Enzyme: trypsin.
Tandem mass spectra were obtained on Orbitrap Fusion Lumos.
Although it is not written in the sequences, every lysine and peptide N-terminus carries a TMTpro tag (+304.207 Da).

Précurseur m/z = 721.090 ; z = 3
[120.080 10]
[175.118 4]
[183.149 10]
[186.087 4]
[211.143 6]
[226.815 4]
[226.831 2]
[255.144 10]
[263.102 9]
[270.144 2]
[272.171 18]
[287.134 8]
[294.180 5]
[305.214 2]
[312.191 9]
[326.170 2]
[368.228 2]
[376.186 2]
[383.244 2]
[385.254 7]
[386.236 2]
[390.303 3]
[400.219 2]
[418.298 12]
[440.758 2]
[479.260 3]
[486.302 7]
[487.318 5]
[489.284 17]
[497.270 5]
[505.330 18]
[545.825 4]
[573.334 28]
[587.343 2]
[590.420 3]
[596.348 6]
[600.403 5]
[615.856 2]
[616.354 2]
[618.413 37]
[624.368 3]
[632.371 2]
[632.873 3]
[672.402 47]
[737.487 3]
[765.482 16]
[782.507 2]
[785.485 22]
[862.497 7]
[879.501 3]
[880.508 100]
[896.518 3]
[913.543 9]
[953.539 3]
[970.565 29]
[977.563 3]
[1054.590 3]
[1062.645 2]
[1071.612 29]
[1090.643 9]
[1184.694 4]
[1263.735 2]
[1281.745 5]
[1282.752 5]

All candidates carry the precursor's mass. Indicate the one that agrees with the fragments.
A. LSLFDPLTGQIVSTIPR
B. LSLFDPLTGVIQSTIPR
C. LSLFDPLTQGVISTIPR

LSLFDPLTGQIVSTIPR, labeled A. Matched ions (b and y): 19 for A, 17 for B and 17 for C.

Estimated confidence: secure
Peak annotations:
120.08: immonium F
175.12: y_1
183.15: internal-PL-28
186.09: internal-GQ
211.14: internal-PL
255.14: y_2-17
263.10: internal-FD
272.17: y_2
287.13: internal-TGQ
294.18: internal-PLT-18
305.21: cleaved tag
312.19: internal-PLT
326.17: internal-DPL
368.23: y_3-17
376.19: internal-LFD
385.25: y_3
390.30: a_1
400.22: internal-LTGQ
418.30: b_1
486.30: y_4
487.32: b_2-18
497.27: internal-PLTGQ
505.33: b_2
573.33: y_5
590.42: a_3
600.40: b_3-18
618.41: b_3
632.37: y_12-18^2+
632.87: y_12-18^2+ iso1
672.40: y_6
737.49: a_4
765.48: b_4
785.49: y_7
862.50: b_5-18
880.51: b_5
896.52: y_8-17
913.54: y_8
953.54: y_9-17
970.57: y_9
977.56: b_6
1054.59: y_10-17
1062.65: a_7
1071.61: y_10
1090.64: b_7
1184.69: y_11
1263.74: y_12-18
1281.75: y_12
1282.75: y_12 iso1